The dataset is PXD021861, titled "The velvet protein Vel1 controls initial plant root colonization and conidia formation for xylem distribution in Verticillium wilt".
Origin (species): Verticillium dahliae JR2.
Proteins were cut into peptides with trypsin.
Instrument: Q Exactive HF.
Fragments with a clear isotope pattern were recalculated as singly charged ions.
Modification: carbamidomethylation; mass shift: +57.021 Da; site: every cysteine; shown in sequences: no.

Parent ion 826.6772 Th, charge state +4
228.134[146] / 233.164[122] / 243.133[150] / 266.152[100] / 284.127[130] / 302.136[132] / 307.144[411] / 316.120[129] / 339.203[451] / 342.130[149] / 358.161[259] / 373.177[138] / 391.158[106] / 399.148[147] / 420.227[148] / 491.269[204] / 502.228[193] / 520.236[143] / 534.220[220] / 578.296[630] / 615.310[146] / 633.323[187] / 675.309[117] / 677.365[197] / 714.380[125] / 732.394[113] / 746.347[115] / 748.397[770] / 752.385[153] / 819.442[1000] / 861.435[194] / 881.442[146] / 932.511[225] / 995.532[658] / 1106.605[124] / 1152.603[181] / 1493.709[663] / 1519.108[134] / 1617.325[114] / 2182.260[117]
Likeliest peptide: ETAAFIVEPIQGEAGVVVPDEGYLAAVSALCK
Probability correct: 99%
Also possible: none
Mods: only the fixed ones
Mass error: +1.6 ppm
Share of listed intensity explained: 71%
Bond coverage: 16 of 31
Protein: Ornithine aminotransferase (BJF96_g1823, A0A2J8F4Y4)
Neutral mass: 3302.680 Da
What each peak is:
307.144: y(2)
420.227: y(3)
491.269: y(4)
578.296: y(5)
677.365: y(6)
748.397: y(7)
819.442: y(8)
932.511: y(9)
1152.603: y(11)
1493.709: y(14)
302.136: b(3)
373.177: b(4)
520.236: b(5)
633.323: b(6)
732.394: b(7)
861.435: b(8)
284.127: b(3)-H2O
502.228: b(5)-H2O
615.310: b(6)-H2O
714.380: b(7)-H2O
228.134: internal AGV
339.203: internal PIQ
342.130: internal PDE
399.148: internal PDEG